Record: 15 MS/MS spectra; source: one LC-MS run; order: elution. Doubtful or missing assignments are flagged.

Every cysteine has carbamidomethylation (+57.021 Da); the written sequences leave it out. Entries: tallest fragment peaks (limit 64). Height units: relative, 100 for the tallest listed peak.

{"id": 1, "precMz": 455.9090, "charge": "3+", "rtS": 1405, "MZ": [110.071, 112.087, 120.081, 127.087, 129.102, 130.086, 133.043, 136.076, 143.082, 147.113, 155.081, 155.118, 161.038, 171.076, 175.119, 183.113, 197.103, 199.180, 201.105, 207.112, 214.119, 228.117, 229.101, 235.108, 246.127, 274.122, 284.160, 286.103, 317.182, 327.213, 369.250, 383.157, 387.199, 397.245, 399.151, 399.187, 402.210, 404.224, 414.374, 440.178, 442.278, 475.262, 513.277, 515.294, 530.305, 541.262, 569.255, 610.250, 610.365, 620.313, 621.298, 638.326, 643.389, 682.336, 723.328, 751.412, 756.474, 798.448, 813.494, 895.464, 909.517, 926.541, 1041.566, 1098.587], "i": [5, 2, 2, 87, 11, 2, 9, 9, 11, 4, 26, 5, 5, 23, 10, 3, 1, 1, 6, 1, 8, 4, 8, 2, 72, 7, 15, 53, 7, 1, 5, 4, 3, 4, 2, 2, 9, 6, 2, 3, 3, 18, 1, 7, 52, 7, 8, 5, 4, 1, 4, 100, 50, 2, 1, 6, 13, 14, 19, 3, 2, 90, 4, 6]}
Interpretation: GPP(+15.99)GDP(+15.99)GLIGRP(+15.99)GK
Confidence: favoured
Precursor neutral mass: 1364.705 Da
Fragment annotation: 112.087 -> Imm-R-NH3 | 127.087 -> a2+ | 129.102 -> y1-H2O+ | 130.086 -> y1-NH3+ | 143.082 -> internal P(+15.99)G-CO | 147.113 -> y1+ | 155.081 -> b2+ | 171.076 -> internal P(+15.99)G | 284.160 -> internal P(+15.99)GL | 286.103 -> internal P(+15.99)GD | 317.182 -> y3+ | 327.213 -> internal IGR | 383.157 -> internal PP(+15.99)GD | 397.245 -> internal P(+15.99)GLI | 399.151 -> internal P(+15.99)GDP(+15.99) | 399.187 -> internal DP(+15.99)GL | 440.178 -> b5+ | 513.277 -> y5-NH3+ | 530.305 -> y5+ | 569.255 -> internal P(+15.99)GDP(+15.99)GL | 610.250 -> b7+ | 610.365 -> internal P(+15.99)GLIGR | 643.389 -> y6+ | 723.328 -> b8+ | 756.474 -> y7+ | 813.494 -> y8+ | 909.517 -> y9-NH3+ | 926.541 -> y9+ | 1041.566 -> y10+ | 1098.587 -> y11+

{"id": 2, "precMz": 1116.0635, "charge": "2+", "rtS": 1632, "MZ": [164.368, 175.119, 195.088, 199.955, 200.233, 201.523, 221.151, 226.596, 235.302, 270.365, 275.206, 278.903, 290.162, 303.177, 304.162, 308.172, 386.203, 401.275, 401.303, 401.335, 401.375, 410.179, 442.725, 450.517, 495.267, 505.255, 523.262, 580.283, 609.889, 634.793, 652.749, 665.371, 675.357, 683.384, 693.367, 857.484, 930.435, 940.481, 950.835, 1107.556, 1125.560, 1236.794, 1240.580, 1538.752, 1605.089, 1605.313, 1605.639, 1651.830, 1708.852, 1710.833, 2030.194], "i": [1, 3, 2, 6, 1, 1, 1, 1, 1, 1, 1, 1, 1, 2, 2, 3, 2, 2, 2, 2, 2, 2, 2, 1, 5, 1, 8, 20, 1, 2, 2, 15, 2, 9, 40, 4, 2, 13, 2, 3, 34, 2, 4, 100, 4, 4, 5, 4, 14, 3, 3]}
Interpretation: GISGAHGIP(+15.99)GKDGQP(+15.99)GSP(+15.99)GPIGAR
Confidence: outside chance
Precursor neutral mass: 2230.112 Da
Fragment annotation: 175.119 -> y1+ | 195.088 -> internal HG | 303.177 -> y3+ | 308.172 -> internal HGI | 386.203 -> b5+ | 495.267 -> a6+ | 505.255 -> b6-H2O+ | 523.262 -> b6+ | 580.283 -> b7+ | 665.371 -> a8+ | 675.357 -> b8-H2O+ | 683.384 -> y7+ | 693.367 -> b8+ | 940.481 -> y10+ | 1107.556 -> parent-NH3++ | 1125.560 -> y12+ | 1240.580 -> y13+ | 1538.752 -> y16+ | 1651.830 -> y17+ | 1708.852 -> y18+

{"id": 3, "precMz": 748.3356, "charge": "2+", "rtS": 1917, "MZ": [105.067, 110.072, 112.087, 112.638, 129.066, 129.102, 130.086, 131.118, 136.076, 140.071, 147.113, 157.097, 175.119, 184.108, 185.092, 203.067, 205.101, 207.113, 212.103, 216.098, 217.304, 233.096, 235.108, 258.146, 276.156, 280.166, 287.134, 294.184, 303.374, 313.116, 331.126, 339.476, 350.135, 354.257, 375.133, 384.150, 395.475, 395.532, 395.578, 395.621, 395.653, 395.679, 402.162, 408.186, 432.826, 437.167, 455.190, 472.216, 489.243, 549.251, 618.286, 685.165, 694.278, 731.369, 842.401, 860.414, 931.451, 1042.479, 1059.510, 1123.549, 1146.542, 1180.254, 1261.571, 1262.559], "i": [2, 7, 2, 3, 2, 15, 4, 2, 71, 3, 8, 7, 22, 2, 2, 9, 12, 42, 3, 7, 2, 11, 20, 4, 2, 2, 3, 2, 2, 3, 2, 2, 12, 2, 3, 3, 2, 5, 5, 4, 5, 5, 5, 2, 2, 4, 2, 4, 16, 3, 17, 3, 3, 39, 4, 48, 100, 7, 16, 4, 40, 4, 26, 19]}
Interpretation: YADSQAELENAQ(+0.98)R
Confidence: favoured
Alternative assignments: YADSQAELEN(+0.98)AQR (outside chance)
Localization is not certain.
Precursor neutral mass: 1494.657 Da
Fragment annotation (best match): 112.087 -> Imm-R-NH3 | 136.076 -> Imm-Y | 175.119 -> y1+ | 203.067 -> internal DS | 207.113 -> a2+ | 216.098 -> internal SQ | 235.108 -> b2+ | 287.134 -> y2-NH3+ | 313.116 -> internal DSQ-H2O | 331.126 -> internal DSQ | 350.135 -> b3+ | 402.162 -> internal ADSQ | 437.167 -> b4+ | 472.216 -> y4-NH3+ | 489.243 -> y4+ | 618.286 -> y5+ | 731.369 -> y6+ | 842.401 -> y7-H2O+ | 860.414 -> y7+ | 931.451 -> y8+ | 1042.479 -> y9-NH3+ | 1059.510 -> y9+ | 1146.542 -> y10+ | 1261.571 -> y11+

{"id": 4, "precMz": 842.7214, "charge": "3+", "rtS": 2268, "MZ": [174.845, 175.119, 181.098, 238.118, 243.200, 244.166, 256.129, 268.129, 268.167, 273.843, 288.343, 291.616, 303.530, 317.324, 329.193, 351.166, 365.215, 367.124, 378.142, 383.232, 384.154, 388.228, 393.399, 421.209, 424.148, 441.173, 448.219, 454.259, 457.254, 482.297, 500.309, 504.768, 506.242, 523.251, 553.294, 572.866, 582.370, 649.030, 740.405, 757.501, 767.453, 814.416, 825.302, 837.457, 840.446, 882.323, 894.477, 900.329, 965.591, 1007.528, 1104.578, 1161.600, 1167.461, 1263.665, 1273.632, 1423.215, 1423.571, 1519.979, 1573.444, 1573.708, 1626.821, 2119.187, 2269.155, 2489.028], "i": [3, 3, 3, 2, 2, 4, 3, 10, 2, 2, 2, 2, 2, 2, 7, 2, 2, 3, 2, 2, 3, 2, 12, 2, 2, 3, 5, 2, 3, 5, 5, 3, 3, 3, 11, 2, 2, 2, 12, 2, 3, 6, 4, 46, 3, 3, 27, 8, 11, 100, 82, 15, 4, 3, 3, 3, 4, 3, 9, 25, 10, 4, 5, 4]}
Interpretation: GPNGDEGESGPP(+15.99)GPTGPP(+15.99)GPP(+15.99)GLQGPR
Confidence: outside chance
Precursor neutral mass: 2525.142 Da
Fragment annotation: 175.119 -> y1+ | 238.118 -> internal GPT-H2O | 256.129 -> internal GPT | 268.129 -> internal GPP(+15.99) | 329.193 -> y3+ | 384.154 -> internal PNGD | 424.148 -> b5-NH3+ | 441.173 -> b5+ | 457.254 -> y4+ | 523.251 -> internal PP(+15.99)GPTG | 740.405 -> y7+ | 825.302 -> b9-H2O+ | 837.457 -> y8+ | 882.323 -> b10-H2O+ | 894.477 -> y9+ | 900.329 -> b10+ | 1007.528 -> y10+ | 1104.578 -> y11+ | 1161.600 -> y12+ | 1167.461 -> b13+ | 1626.821 -> y17+

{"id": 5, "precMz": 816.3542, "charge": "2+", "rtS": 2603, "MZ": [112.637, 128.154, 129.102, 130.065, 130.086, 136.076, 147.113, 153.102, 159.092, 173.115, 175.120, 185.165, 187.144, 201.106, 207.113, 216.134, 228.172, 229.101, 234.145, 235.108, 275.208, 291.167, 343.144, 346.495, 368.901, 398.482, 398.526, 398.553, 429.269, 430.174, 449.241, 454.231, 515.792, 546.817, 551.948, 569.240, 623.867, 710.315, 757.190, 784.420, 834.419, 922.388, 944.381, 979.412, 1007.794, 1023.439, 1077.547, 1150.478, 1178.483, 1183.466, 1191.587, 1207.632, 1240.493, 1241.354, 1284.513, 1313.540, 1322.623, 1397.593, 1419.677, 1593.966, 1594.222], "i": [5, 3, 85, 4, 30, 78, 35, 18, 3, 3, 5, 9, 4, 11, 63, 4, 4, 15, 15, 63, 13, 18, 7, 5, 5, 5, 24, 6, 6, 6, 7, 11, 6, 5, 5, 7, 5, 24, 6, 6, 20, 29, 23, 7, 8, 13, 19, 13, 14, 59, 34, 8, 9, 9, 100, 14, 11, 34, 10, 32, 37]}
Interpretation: AYLTCTPDYAYGSK with a sodium ion in place of a proton (+21.982 Da) (unlocalised)
Confidence: probable
Precursor neutral mass: 1630.694 Da
Fragment annotation: 129.102 -> y1-H2O+ | 130.086 -> y1-NH3+ | 136.076 -> Imm-Y | 147.113 -> y1+ | 207.113 -> a2+ | 216.134 -> y2-H2O+ | 234.145 -> y2+ | 235.108 -> b2+ | 291.167 -> y3+ | 449.241 -> b4+ | 454.231 -> y4+ | 710.315 -> b6+ | 922.388 -> y8+ | 944.381 -> b8+ | 1023.439 -> y9+ | 1150.478 -> a10+ | 1178.483 -> b10+ | 1183.466 -> y10+ | 1284.513 -> y11+ | 1397.593 -> y12+

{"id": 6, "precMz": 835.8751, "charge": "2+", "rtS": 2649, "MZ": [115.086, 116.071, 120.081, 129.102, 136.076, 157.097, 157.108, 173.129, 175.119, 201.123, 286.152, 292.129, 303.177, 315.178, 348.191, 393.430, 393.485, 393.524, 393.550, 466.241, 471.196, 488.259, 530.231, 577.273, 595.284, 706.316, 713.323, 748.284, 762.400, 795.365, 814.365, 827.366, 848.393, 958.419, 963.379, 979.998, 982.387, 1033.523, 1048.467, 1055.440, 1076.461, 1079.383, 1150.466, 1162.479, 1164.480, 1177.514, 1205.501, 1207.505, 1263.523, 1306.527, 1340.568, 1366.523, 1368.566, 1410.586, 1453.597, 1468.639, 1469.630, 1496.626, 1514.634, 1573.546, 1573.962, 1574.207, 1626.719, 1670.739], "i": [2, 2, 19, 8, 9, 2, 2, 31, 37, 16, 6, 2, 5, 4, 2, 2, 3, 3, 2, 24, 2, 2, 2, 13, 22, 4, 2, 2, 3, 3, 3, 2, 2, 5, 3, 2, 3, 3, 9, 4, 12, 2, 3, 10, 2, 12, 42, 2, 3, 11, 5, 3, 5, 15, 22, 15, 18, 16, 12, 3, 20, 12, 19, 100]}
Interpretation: unknown
Precursor neutral mass: 1669.736 Da

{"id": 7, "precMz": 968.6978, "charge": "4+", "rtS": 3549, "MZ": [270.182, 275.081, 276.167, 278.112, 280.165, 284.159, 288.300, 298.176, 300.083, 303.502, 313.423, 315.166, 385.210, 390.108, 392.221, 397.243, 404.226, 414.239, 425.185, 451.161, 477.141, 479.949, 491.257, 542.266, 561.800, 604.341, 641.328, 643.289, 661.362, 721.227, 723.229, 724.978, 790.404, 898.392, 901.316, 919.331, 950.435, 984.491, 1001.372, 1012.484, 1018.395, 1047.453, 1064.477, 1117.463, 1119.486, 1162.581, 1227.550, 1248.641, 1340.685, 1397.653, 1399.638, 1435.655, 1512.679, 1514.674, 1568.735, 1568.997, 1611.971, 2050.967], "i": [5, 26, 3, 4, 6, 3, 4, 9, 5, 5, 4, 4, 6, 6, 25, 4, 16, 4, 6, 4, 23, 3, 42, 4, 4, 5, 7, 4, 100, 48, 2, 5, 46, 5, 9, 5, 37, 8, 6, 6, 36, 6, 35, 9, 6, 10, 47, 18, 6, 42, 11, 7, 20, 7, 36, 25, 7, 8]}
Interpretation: NCDSPM(+15.99)PTVVSTLTISNVRPGDDGIYNCEGLSGATR selected as M+2
Confidence: uncertain
Alternative assignments: NCDSPM(+15.99)PTVVSTLTISN(+0.98)VRPGDDGIYNCEGLSGATR selected as M+1 (uncertain); NCDSP(+15.99)MPTVVSTLTISNVRPGDDGIYNCEGLSGATR selected as M+2 (outside chance)
Precursor neutral mass: 3870.762 Da (M+2 peak)
Fragment annotation (best match): 275.081 -> b2+ | 276.167 -> y2+ | 278.112 -> internal YN | 280.165 -> internal PTV-H2O | 298.176 -> internal PTV | 315.166 -> internal ISN | 390.108 -> b3+ | 397.243 -> internal PTVV | 404.226 -> y4+ | 477.141 -> b4+ | 491.257 -> y5+ | 542.266 -> internal PM(+15.99)PTV | 604.341 -> y6+ | 641.328 -> internal PM(+15.99)PTVV | 661.362 -> y7+ | 721.227 -> b6+ | 790.404 -> y8+ | 901.316 -> b8-H2O+ | 919.331 -> b8+ | 950.435 -> y9+ | 984.491 -> y28+++ | 1001.372 -> b9-NH3+ | 1018.395 -> b9+ | 1047.453 -> y10-NH3+ | 1064.477 -> y10+ | 1117.463 -> b10+ | 1227.550 -> y11+ | 1397.653 -> y13+ | 1512.679 -> y14+

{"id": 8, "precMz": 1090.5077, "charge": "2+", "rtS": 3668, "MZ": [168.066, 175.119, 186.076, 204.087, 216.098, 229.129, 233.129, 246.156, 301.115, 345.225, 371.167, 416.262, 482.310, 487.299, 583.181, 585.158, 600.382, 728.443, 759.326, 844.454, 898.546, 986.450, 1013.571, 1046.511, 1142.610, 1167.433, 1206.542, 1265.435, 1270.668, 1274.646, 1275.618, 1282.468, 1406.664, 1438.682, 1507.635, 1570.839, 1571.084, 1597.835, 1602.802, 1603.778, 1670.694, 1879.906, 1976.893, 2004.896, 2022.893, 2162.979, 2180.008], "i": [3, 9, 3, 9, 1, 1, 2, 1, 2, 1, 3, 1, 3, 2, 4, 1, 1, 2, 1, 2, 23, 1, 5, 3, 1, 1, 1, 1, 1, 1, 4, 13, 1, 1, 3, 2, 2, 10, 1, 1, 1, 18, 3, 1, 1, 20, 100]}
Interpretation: NADMEPVMQEDAVQIAAVAR plus a sodium ion in place of a proton (+21.982 Da), site not determined
Confidence: probable
Precursor neutral mass: 2179.001 Da
Fragment annotation: 175.119 -> y1+ | 229.129 -> y2-NH3+ | 246.156 -> y2+ | 301.115 -> b3+ | 345.225 -> y3+ | 416.262 -> y4+ | 487.299 -> y5+ | 583.181 -> b5+ | 600.382 -> y6+ | 728.443 -> y7+ | 898.546 -> y9+ | 1013.571 -> y10+ | 1142.610 -> y11+ | 1167.433 -> b10+ | 1265.435 -> b11-NH3+ | 1270.668 -> y12+ | 1282.468 -> b11+ | 1597.835 -> y15+ | 1879.906 -> y17+ | 1976.893 -> y18-H2O+ | 2180.008 -> parent+

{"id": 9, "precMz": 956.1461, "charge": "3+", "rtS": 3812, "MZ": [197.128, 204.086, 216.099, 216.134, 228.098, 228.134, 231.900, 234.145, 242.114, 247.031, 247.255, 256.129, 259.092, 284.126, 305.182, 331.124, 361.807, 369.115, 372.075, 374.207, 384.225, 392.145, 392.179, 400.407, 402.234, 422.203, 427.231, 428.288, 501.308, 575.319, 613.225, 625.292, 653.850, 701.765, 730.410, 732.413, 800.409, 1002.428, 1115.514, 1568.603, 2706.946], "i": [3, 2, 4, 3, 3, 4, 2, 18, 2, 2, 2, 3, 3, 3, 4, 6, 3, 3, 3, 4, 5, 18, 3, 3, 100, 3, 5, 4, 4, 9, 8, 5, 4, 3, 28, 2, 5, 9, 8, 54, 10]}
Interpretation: LGQGASQMDNLLLSQDSTFQGATVPASK selected as M+2
Confidence: probable
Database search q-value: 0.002
Precursor neutral mass: 2865.416 Da (M+2 peak)
Fragment annotation: 197.128 -> internal VP | 216.099 -> internal SQ | 216.134 -> y2-H2O+ | 228.134 -> internal NL | 234.145 -> y2+ | 256.129 -> internal PAS | 305.182 -> y3+ | 331.124 -> internal SQD | 384.225 -> y4-H2O+ | 402.234 -> y4+ | 427.231 -> b5+ | 501.308 -> y5+ | 625.292 -> b7-NH3+ | 730.410 -> y8+ | 1002.428 -> b10+ | 1115.514 -> b11+

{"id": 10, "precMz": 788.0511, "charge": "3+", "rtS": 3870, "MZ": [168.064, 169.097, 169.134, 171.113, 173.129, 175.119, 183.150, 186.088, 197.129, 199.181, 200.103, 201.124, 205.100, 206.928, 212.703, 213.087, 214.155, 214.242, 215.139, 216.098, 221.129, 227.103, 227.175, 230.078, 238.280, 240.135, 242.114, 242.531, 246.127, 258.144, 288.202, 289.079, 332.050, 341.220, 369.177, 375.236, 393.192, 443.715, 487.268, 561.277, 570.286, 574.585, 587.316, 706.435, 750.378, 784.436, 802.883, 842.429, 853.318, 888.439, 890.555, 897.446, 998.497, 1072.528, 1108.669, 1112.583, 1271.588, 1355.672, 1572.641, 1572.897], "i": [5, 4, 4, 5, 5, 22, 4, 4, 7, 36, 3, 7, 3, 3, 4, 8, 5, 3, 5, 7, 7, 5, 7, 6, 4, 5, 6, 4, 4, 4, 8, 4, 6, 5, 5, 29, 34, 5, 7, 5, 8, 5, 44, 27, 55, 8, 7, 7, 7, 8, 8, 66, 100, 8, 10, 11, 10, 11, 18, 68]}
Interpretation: ILADKGEDFTCITFYPDLSR selected as M+1
Confidence: probable
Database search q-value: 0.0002
Precursor neutral mass: 2361.131 Da (M+1 peak)
Fragment annotation: 173.129 -> internal LS-CO | 175.119 -> y1+ | 197.129 -> internal IT-H2O | 199.181 -> a2+ | 201.124 -> internal LS | 213.087 -> internal PD | 215.139 -> internal IT | 227.175 -> b2+ | 375.236 -> y3+ | 570.286 -> y5-NH3+ | 587.316 -> y5+ | 750.378 -> y6+ | 842.429 -> b8+ | 897.446 -> y7+ | 998.497 -> y8+ | 1072.528 -> b10-H2O+

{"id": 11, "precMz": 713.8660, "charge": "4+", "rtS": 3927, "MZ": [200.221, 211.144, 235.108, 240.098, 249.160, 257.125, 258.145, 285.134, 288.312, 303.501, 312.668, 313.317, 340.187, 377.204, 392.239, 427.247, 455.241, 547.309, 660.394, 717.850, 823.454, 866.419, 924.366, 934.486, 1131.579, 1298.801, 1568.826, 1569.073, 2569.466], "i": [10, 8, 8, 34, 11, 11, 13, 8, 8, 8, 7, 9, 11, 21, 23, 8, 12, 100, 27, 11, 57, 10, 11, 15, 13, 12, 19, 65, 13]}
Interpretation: GLFHFDNSYRPVPLEQQYIGITEK selected as M+1
Confidence: uncertain
Alternative assignments: GLFHFDN(+0.98)SYRPVPLEQQYIGITEK (outside chance)
The extra dalton could be deamidation or an isotope peak.
Precursor neutral mass: 2851.435 Da (M+1 peak)
Fragment annotation (best match): 211.144 -> internal PL | 257.125 -> internal QQ | 258.145 -> y2-H2O+ | 285.134 -> internal FH | 340.187 -> internal PLE | 377.204 -> y3+ | 427.247 -> a4+ | 455.241 -> b4+ | 547.309 -> y5+ | 660.394 -> y6+ | 823.454 -> y7+ | 934.486 -> y8-NH3+

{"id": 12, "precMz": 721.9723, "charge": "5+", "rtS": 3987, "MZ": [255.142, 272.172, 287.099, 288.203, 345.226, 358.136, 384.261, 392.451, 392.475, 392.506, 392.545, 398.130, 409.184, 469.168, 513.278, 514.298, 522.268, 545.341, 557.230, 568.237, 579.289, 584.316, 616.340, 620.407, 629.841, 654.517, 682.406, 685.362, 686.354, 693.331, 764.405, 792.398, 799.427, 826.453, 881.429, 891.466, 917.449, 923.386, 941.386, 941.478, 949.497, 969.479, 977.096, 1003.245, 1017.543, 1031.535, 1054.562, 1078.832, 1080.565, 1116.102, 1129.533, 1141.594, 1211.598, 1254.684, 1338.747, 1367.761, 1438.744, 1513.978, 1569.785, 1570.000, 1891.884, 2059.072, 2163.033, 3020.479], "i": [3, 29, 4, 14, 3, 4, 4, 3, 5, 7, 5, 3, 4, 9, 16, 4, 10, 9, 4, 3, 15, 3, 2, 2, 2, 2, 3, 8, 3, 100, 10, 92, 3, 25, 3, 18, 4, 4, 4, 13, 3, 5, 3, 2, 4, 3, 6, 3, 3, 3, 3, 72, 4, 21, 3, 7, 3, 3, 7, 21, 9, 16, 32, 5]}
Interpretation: HVGDLGNVVAGADGNAVYNATDKLISLN(+0.98)GSHSIIGR
Confidence: probable
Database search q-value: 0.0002
Precursor neutral mass: 3604.825 Da
Fragment annotation: 287.099 -> internal DGN | 345.226 -> y3+ | 358.136 -> internal ADGN | 409.184 -> b4+ | 522.268 -> b5+ | 545.341 -> y5+ | 579.289 -> b6+ | 682.406 -> y6+ | 693.331 -> b7+ | 764.405 -> a8+ | 792.398 -> b8+ | 826.453 -> y8+ | 891.466 -> b9+ | 941.478 -> y9+ | 1054.562 -> y10+ | 1141.594 -> y11+ | 1254.684 -> y12+ | 1367.761 -> y13+

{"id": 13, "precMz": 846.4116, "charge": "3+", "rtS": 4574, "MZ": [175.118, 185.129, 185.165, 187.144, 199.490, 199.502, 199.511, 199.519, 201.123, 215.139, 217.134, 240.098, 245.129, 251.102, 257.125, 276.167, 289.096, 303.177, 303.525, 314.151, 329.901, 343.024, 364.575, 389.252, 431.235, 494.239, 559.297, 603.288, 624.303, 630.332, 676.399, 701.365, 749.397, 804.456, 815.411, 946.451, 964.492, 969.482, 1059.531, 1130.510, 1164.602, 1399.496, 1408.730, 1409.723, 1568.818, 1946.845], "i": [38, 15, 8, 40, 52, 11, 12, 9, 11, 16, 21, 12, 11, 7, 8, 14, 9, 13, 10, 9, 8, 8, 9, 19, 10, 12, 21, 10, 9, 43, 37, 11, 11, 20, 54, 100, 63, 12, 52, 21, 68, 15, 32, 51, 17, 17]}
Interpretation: TLYDFSQLCPFSLCQSTVITR selected as M+1
Confidence: probable
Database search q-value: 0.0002
Precursor neutral mass: 2536.213 Da (M+1 peak)
Fragment annotation: 175.118 -> y1+ | 187.144 -> a2+ | 215.139 -> b2+ | 276.167 -> y2+ | 389.252 -> y3+ | 676.399 -> y6+ | 804.456 -> y7+ | 964.492 -> y8+ | 1164.602 -> y10+ | 1408.730 -> y12+ | 1409.723 -> y12+ iso1

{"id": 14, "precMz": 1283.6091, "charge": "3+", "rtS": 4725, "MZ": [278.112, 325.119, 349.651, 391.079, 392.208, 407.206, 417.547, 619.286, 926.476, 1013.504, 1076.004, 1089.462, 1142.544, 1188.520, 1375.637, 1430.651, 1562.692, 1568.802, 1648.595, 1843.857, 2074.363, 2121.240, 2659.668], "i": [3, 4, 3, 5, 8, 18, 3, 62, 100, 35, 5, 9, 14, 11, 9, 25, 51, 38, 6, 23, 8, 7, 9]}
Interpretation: DTDCITFVHVIEPVYNTPAIGMTMESPPIPDMTR selected as M+1
Confidence: probable
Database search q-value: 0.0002
Precursor neutral mass: 3847.805 Da (M+1 peak)
Fragment annotation: 278.112 -> internal YN | 407.206 -> y3+ | 619.286 -> y5+ | 926.476 -> y8+ | 1013.504 -> y9+ | 1089.462 -> b9+ | 1142.544 -> y10+ | 1188.520 -> b10+ | 1430.651 -> b12+ | 1562.692 -> y14+ | 1843.857 -> y17+

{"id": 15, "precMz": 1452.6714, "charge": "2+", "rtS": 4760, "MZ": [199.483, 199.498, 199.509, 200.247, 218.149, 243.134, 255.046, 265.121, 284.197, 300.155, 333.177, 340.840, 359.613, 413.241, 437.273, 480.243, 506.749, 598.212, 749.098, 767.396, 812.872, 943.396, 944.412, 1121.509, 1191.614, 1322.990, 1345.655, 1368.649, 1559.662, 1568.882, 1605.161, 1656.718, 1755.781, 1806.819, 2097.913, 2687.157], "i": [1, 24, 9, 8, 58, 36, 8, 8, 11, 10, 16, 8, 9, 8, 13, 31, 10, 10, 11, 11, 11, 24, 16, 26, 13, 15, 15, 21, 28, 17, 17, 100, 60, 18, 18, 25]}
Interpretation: GILEYTEDEVVSSDFVGSTSSSIFDAK, carrying a sodium ion in place of a proton (+21.982 Da) at an undetermined site
Confidence: uncertain
Precursor neutral mass: 2903.328 Da
Fragment annotation: 218.149 -> y2+ | 243.134 -> internal LE | 284.197 -> b3+ | 333.177 -> y3+ | 413.241 -> b4+ | 480.243 -> y4+ | 767.396 -> y7+ | 1345.655 -> y13+ | 1559.662 -> b14+ | 1656.718 -> y16+ | 1755.781 -> y17+ | 2687.157 -> b25+

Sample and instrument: Sample origin: Schistosoma mansoni. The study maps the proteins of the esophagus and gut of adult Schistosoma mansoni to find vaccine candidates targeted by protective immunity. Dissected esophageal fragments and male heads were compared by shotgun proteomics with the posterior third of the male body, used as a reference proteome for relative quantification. Proteins were cut into peptides with trypsin.